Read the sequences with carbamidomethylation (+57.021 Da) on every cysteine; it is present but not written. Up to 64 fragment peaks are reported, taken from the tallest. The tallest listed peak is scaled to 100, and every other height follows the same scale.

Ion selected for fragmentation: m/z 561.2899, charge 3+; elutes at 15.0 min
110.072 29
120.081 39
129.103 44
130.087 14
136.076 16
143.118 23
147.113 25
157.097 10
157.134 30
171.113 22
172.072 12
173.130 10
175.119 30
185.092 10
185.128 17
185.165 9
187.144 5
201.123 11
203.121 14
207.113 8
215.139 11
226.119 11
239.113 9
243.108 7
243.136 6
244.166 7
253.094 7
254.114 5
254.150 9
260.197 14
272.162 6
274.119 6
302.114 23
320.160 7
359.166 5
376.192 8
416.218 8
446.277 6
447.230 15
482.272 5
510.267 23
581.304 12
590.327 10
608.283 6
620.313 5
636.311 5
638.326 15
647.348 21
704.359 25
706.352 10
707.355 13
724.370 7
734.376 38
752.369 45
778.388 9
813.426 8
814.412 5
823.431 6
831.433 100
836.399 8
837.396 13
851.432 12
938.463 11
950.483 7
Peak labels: none
Best hit: none found

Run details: Digestion of the proteins employed trypsin. What were the spectra measured on? Q Exactive.